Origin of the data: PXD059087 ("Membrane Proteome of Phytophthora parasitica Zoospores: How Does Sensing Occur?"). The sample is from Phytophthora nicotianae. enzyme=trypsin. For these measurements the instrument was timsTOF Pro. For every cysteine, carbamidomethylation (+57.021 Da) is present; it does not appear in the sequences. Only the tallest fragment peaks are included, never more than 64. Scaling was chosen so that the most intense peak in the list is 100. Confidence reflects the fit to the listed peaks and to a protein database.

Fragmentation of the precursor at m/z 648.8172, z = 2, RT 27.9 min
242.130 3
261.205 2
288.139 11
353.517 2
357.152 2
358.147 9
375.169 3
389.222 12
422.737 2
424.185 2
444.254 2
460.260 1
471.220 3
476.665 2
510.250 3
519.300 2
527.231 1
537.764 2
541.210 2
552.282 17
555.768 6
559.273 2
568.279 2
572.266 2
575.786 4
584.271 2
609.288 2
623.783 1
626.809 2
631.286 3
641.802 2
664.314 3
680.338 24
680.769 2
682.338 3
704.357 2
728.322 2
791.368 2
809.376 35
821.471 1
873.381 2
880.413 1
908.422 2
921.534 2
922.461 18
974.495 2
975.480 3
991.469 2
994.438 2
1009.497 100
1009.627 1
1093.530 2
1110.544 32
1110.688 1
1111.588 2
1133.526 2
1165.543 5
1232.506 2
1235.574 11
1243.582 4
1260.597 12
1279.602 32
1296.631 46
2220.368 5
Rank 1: WTSLEQYVDR
Estimated confidence: 99%
PTMs: none
Chemical formula: C58H85N15O19
Theoretical neutral mass: 1295.6146 Da
Precursor mass error: +4.0 ppm
Intensity explained: 67%
Backbone bonds with an ion: 7 of 9
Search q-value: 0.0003
Observed mass: 1295.620 Da
Fragment ions:
242.130 3 none
261.205 2 none
288.139 11 b2
353.517 2 none
357.152 2 b3-H2O
358.147 9 none
375.169 3 b3
389.222 12 y3
422.737 2 none
424.185 2 none
444.254 2 none
460.260 1 none
471.220 3 none
476.665 2 none
510.250 3 none
519.300 2 none
527.231 1 none
537.764 2 none
541.210 2 none
552.282 17 y4
555.768 6 y9++
559.273 2 none
568.279 2 none
572.266 2 none
575.786 4 none
584.271 2 none
609.288 2 none
623.783 1 none
626.809 2 none
631.286 3 none
641.802 2 none
664.314 3 none
680.338 24 y5
680.769 2 none
682.338 3 none
704.357 2 none
728.322 2 b6-NH3
791.368 2 y6-H2O
809.376 35 y6
821.471 1 none
873.381 2 none
880.413 1 none
908.422 2 b7
921.534 2 none
922.461 18 y7
974.495 2 none
975.480 3 none
991.469 2 y8-H2O
994.438 2 none
1009.497 100 y8
1009.627 1 none
1093.530 2 y9-NH3
1110.544 32 y9
1110.688 1 none
1111.588 2 none
1133.526 2 none
1165.543 5 none
1232.506 2 none
1235.574 11 none
1243.582 4 none
1260.597 12 none
1279.602 32 none
1296.631 46 parent
2220.368 5 none